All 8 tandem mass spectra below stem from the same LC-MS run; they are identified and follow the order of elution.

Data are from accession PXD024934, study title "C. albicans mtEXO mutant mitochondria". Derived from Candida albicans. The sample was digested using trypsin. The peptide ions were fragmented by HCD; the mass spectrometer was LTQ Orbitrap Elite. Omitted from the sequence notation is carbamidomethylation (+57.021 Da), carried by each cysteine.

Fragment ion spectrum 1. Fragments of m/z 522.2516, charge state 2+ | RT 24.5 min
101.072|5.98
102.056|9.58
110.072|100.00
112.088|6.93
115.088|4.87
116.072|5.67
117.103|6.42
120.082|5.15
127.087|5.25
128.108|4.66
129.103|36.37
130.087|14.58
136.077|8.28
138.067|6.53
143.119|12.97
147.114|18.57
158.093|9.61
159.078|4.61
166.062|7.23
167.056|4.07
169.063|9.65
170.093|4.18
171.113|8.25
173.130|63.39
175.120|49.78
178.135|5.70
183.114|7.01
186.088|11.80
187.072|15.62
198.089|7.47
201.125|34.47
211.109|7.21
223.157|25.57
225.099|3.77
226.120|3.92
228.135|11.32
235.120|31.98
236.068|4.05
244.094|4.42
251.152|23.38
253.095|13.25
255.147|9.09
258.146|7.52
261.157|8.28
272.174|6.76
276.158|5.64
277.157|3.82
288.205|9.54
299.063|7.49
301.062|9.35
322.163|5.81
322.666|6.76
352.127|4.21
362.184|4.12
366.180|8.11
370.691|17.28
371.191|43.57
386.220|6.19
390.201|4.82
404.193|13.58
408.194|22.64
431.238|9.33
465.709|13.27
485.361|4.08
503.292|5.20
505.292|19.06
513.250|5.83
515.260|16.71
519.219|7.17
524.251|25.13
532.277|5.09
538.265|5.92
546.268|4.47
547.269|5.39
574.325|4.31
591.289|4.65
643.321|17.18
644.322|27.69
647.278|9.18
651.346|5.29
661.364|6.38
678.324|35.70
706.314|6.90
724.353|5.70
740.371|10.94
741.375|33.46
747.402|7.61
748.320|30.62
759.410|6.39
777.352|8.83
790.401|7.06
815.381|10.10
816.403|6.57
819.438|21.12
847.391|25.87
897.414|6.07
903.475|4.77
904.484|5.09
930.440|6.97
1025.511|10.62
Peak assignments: 175.120 (y(1)) | 272.174 (y(2)) | 386.220 (y(3)) | 515.260 (y(4)) | 678.324 (y(5)) | 815.381 (y(6)) | 408.194 (y(6)++) | 465.709 (y(7)++) | 366.180 (b(3)) | 158.093 (y(1)-NH3) | 255.147 (y(2)-NH3) | 211.109 (b(2)-H2O) | 201.125 (a(2)) | 513.250 (precursor-H2O++) | 102.056 (Imm-E) | 110.072 (Imm-H) | 112.088 (Imm-R-NH3) | 136.077 (Imm-Y)
Possible peptides: {"IDHYENPR": 0.99}
Calculated monoisotopic mass: 1042.4832 Da
Precursor mass error: +5.2 ppm
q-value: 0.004
Organism: Candida albicans
Peptide ends: one end was not made by the enzyme
Residues whose order the peaks leave open: none

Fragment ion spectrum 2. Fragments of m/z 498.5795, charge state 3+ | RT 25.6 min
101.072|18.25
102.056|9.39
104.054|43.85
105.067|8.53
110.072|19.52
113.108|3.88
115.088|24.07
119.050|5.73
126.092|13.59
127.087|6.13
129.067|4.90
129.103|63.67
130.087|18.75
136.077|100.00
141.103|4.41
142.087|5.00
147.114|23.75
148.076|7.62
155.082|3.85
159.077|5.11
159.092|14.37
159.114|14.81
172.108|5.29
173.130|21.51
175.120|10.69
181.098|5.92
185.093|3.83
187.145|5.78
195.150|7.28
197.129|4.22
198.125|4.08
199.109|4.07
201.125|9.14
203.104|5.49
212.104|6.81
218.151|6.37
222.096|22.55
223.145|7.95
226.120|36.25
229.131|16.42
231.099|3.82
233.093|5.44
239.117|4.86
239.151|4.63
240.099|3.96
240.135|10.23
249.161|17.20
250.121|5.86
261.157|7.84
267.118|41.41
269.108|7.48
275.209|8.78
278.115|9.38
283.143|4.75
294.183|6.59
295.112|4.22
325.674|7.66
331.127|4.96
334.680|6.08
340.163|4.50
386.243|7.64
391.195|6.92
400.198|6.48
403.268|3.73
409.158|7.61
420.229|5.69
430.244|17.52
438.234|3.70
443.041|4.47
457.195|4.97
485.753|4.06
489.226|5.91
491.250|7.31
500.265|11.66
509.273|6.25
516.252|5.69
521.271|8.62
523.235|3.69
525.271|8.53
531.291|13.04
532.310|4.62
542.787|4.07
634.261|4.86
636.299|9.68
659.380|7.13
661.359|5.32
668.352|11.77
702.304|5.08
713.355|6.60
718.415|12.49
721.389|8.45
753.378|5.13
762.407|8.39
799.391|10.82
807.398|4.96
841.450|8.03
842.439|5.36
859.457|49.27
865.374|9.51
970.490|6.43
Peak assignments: 147.114 (y(1)) | 275.209 (y(2)) | 403.268 (y(3)) | 532.310 (y(4)) | 661.359 (y(5)) | 762.407 (y(6)) | 859.457 (y(7)) | 542.787 (y(9)++) | 295.112 (b(2)) | 409.158 (b(4)) | 129.103 (y(1)-H2O) | 130.087 (y(1)-NH3) | 386.243 (y(3)-NH3) | 841.450 (y(7)-H2O) | 970.490 (y(8)-NH3) | 485.753 (y(8)-NH3++) | 267.118 (a(2)) | 212.104 (int(GGP)) | 278.115 (int(YGG)) | 283.143 (int(GPQ)) | 340.163 (int(GGPQ)) | 457.195 (int(PTEE)) | 101.072 (Imm-Q) | 102.056 (Imm-E) | 104.054 (Imm-M) | 136.077 (Imm-Y)
Possible peptides: {"MYGGPQPTEEQKK at M+1": 0.99}
Calculated monoisotopic mass: 1491.7028 Da
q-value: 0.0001
Organism: Candida albicans
Residues whose order the peaks leave open: M1-Y2, P5-Q6

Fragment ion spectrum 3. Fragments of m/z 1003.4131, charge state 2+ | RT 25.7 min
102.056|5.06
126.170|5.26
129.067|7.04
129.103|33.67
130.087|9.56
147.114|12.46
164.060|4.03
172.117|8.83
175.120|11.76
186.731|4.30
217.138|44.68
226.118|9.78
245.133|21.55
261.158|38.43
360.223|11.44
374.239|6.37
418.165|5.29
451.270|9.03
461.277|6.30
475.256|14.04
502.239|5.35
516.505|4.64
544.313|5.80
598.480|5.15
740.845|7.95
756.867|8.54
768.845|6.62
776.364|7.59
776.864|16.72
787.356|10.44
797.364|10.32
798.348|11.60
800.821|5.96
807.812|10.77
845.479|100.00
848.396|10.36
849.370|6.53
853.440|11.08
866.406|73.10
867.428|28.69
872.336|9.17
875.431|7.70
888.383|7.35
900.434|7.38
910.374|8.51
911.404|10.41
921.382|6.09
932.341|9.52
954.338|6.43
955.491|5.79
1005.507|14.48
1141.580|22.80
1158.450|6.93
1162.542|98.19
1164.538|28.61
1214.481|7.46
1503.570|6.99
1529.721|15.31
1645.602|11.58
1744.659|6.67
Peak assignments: 147.114 (y(1)) | 261.158 (y(2)) | 360.223 (y(3)) | 475.256 (y(4)) | 1214.481 (y(10)) | 1503.570 (y(13)) | 245.133 (b(2)) | 502.239 (b(4)) | 1158.450 (b(10)) | 1645.602 (b(14)) | 1744.659 (b(15)) | 129.103 (y(1)-H2O) | 130.087 (y(1)-NH3) | 807.812 (y(14)-NH3++) | 872.336 (y(15)-NH3++) | 910.374 (b(8)-H2O) | 217.138 (a(2)) | 102.056 (Imm-E)
Possible peptides: {"MIEQSSDHDDNEEDVNK at M+1": 0.99}
Calculated monoisotopic mass: 2003.8014 Da
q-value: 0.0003
Organism: Candida albicans
Residues whose order the peaks leave open: M1-I2, E3-Q4, S5-D7, H8-D10, N11-E13

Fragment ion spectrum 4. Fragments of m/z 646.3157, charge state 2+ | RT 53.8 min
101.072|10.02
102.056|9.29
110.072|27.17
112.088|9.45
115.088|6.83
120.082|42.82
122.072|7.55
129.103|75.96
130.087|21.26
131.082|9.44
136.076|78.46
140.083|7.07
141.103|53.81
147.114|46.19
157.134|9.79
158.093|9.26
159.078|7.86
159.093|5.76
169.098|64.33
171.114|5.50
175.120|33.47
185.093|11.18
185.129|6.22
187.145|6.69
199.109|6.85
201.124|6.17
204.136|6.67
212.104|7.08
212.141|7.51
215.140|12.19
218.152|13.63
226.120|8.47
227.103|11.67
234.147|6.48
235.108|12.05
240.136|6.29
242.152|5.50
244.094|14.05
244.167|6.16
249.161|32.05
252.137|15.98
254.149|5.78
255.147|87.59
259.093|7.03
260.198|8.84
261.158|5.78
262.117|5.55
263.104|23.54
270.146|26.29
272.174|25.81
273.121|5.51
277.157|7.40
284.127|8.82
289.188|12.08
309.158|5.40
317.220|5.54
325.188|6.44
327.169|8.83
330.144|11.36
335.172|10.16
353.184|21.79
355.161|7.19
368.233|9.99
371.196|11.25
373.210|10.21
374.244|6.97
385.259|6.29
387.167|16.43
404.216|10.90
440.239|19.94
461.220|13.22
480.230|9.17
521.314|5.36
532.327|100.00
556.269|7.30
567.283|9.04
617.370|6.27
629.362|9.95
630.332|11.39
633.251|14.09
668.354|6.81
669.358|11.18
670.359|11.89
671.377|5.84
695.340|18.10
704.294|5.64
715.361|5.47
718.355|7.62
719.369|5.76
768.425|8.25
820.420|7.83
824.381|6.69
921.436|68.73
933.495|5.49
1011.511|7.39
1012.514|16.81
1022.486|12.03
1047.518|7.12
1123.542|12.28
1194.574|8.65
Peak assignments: 147.114 (y(1)) | 218.152 (y(2)) | 289.188 (y(3)) | 404.216 (y(4)) | 567.283 (y(5)) | 695.340 (y(7)) | 824.381 (y(8)) | 921.436 (y(9)) | 461.220 (y(9)++) | 1022.486 (y(10)) | 1123.542 (y(11)) | 1194.574 (y(12)) | 169.098 (b(2)) | 270.146 (b(3)) | 371.196 (b(4)) | 129.103 (y(1)-H2O) | 130.087 (y(1)-NH3) | 201.124 (y(2)-NH3) | 252.137 (b(3)-H2O) | 353.184 (b(4)-H2O) | 141.103 (a(2)) | 242.152 (a(3)) | 284.127 (int(PEG)) | 355.161 (int(PEGA)) | 633.251 (int(PEGAYD)) | 102.056 (Imm-E) | 136.076 (Imm-Y)
Possible peptides: {"PATTPEGAYDAAK": 0.99}
Calculated monoisotopic mass: 1290.6092 Da
Precursor mass error: +5.9 ppm
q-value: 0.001
Organism: Candida albicans
Peptide ends: one end was not made by the enzyme
Residues whose order the peaks leave open: G7-A8

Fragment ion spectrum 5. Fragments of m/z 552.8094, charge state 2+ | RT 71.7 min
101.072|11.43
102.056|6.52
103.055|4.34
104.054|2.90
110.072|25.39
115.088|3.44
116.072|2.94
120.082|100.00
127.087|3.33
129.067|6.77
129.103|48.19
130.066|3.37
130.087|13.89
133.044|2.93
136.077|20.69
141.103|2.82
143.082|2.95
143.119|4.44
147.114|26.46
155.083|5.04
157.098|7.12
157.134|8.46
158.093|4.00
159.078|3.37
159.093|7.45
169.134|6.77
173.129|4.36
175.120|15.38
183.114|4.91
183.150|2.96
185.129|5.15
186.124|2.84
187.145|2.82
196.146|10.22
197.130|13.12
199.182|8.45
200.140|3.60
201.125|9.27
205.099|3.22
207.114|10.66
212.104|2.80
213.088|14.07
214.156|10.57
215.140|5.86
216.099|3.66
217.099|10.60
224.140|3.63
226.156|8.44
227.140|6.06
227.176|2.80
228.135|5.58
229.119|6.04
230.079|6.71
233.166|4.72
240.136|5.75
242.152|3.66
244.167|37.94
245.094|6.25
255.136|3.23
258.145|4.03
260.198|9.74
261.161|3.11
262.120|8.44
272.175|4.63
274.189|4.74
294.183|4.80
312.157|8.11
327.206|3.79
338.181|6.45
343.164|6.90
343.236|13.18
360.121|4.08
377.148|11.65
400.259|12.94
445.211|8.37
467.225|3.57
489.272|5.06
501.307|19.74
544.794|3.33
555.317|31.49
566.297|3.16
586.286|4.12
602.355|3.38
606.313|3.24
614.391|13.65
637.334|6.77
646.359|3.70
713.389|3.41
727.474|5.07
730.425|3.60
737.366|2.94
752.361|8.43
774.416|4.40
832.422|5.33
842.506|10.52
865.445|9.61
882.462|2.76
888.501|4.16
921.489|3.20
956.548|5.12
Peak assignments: 147.114 (y(1)) | 343.236 (y(3)) | 400.259 (y(4)) | 501.307 (y(5)) | 614.391 (y(6)) | 727.474 (y(7)) | 842.506 (y(8)) | 956.548 (y(9)) | 262.120 (b(2)) | 377.148 (b(3)) | 129.103 (y(1)-H2O) | 130.087 (y(1)-NH3) | 242.152 (y(5)-H2O++) | 245.094 (b(2)-NH3) | 360.121 (b(3)-NH3) | 586.286 (b(5)-NH3) | 343.164 (int(NDL)) | 120.082 (Imm-F)
Possible peptides: {"FNDLITGPVK at M+1": 0.85, "FNDLITGVPK at M+1": 0.05}
The order of two neighbouring residues is in doubt.
Calculated monoisotopic mass: 1102.6023 Da
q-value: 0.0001
Organism: Candida albicans
Residues whose order the peaks leave open: P8-V9

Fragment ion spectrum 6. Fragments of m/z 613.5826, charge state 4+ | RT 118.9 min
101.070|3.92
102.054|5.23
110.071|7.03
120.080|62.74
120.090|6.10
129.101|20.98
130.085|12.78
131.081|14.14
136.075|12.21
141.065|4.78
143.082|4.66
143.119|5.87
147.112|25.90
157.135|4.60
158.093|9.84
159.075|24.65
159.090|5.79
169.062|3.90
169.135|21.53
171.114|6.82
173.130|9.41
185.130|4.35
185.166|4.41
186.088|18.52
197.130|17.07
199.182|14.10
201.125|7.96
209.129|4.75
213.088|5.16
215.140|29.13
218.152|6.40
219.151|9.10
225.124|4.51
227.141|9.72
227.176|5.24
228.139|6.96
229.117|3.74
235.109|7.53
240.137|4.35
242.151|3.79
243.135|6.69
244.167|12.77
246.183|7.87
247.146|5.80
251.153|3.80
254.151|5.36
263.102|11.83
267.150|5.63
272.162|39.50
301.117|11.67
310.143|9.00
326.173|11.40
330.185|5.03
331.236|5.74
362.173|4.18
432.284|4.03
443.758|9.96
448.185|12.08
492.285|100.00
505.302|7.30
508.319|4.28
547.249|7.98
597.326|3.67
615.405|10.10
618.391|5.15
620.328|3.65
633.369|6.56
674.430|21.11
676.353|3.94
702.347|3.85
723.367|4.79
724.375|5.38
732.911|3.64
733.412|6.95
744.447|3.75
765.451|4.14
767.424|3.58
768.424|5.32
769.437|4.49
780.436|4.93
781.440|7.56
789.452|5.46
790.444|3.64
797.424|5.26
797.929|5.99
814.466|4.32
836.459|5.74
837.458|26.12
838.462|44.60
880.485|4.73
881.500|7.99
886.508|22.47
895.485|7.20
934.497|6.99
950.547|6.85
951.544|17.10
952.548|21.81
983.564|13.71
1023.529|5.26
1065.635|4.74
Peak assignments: 147.112 (y(1)) | 246.183 (y(2)) | 173.130 (y(3)++) | 508.319 (y(4)) | 744.447 (y(6)) | 881.500 (y(7)) | 676.353 (y(11)++) | 732.911 (y(12)++) | 797.424 (y(13)++) | 895.485 (y(15)++) | 597.326 (y(15)+++) | 186.088 (b(2)) | 301.117 (b(3)) | 448.185 (b(4)) | 547.249 (b(5)) | 702.347 (b(18)+++) | 129.101 (y(1)-H2O) | 130.085 (y(1)-NH3) | 724.375 (y(12)-NH3++) | 169.062 (b(2)-NH3) | 838.462 (b(8)-H2O) | 158.093 (a(2)) | 326.173 (int(PVE)) | 362.173 (int(DFV)) | 101.070 (Imm-Q) | 102.054 (Imm-E) | 110.071 (Imm-H) | 120.080 (Imm-F) | 136.075 (Imm-Y) | 733.412 (y(12)++ 13C) | 797.929 (y(13)++ 13C)
Possible peptides: {"NADFVIPVEIDNQIHHVYVVK at M+2": 0.99}
Calculated monoisotopic mass: 2448.2801 Da
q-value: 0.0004
Organism: Candida albicans
Residues whose order the peaks leave open: N1-A2, P7-V8, D11-I14, H16-V17

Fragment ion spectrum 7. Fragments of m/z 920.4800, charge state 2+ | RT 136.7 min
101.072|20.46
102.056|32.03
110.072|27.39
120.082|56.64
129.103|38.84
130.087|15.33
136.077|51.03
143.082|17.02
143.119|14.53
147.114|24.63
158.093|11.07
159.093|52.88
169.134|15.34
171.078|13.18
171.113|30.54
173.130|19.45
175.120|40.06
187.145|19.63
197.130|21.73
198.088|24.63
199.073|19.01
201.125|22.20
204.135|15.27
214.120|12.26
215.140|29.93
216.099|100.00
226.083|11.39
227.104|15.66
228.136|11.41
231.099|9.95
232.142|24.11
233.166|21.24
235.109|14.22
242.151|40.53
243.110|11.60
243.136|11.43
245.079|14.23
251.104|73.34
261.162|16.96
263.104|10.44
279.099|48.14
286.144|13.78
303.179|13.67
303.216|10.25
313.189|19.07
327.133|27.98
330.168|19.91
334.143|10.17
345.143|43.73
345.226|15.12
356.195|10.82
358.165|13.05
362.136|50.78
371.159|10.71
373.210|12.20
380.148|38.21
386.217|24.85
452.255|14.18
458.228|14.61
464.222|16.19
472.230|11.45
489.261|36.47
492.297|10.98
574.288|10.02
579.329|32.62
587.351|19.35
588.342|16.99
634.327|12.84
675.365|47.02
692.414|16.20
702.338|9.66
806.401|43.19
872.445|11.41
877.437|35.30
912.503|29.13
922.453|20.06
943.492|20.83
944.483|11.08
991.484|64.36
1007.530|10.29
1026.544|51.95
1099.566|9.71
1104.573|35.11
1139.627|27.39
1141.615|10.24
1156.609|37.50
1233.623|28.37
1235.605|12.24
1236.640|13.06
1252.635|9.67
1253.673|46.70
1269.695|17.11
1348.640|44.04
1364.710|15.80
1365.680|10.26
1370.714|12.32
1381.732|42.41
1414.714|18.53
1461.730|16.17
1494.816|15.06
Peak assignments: 175.120 (y(1)) | 232.142 (y(2)) | 345.226 (y(3)) | 492.297 (y(4)) | 579.329 (y(5)) | 692.414 (y(6)) | 912.503 (y(8)) | 1026.544 (y(9)) | 1139.627 (y(10)) | 1253.673 (y(11)) | 1381.732 (y(12)) | 1494.816 (y(13)) | 216.099 (b(2)) | 345.143 (b(3)) | 458.228 (b(4)) | 158.093 (y(1)-NH3) | 1236.640 (y(11)-NH3) | 1364.710 (y(12)-NH3) | 198.088 (b(2)-H2O) | 199.073 (b(2)-NH3) | 327.133 (b(3)-H2O) | 356.195 (int(IQN)) | 101.072 (Imm-Q) | 102.056 (Imm-E) | 120.082 (Imm-F) | 136.077 (Imm-Y)
Possible peptides: {"NTEIQNLNGYISFLGR at M+1": 0.99}
Calculated monoisotopic mass: 1837.9323 Da
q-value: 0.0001
Organism: Candida albicans
Residues whose order the peaks leave open: N1-T2, G9-Y10

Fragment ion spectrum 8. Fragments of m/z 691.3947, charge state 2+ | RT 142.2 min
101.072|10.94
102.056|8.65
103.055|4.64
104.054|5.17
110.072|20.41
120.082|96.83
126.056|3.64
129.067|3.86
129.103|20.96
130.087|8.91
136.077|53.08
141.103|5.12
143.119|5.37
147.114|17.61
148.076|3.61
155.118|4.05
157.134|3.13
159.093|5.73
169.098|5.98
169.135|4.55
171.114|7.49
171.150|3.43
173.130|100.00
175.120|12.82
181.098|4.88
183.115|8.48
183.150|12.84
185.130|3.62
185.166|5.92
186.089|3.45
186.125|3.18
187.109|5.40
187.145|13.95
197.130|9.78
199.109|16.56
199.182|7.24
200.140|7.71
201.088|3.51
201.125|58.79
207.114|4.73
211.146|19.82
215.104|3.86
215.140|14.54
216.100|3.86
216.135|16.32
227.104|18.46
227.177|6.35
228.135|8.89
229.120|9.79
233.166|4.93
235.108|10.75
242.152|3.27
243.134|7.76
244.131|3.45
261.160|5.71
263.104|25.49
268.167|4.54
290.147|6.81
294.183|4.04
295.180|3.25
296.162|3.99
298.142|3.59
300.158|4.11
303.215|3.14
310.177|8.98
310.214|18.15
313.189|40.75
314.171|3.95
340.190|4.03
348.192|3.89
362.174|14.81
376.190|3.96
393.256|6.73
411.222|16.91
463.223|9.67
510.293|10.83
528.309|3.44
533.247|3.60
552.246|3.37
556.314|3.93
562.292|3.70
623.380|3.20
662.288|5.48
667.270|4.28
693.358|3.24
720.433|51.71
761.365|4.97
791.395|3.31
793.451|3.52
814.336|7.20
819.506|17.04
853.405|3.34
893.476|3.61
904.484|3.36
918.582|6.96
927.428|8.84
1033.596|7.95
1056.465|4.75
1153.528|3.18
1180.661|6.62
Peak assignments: 147.114 (y(1)) | 310.177 (y(2)) | 411.222 (y(3)) | 510.293 (y(4)) | 623.380 (y(5)) | 720.433 (y(6)) | 819.506 (y(7)) | 918.582 (y(8)) | 1033.596 (y(9)) | 1180.661 (y(10)) | 201.125 (b(2)) | 348.192 (b(3)) | 463.223 (b(4)) | 562.292 (b(5)) | 129.103 (y(1)-H2O) | 130.087 (y(1)-NH3) | 183.115 (b(2)-H2O) | 173.130 (a(2)) | 169.135 (int(VP-CO)) | 183.150 (int(PL-CO)) | 187.109 (int(DV-CO)) | 197.130 (int(VP)) | 211.146 (int(PL)) | 215.104 (int(DV)) | 233.166 (int(LF-CO)) | 235.108 (int(FD-CO)) | 261.160 (int(LF)) | 263.104 (int(FD)) | 310.214 (int(VPL)) | 314.171 (int(DVV)) | 362.174 (int(FDV)) | 376.190 (int(LFD)) | 120.082 (Imm-F) | 136.077 (Imm-Y)
Possible peptides: {"SLFDVVPLVTYK at M+1": 0.99}
Calculated monoisotopic mass: 1379.7701 Da
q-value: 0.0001
Organism: Candida albicans
Residues whose order the peaks leave open: S1-L2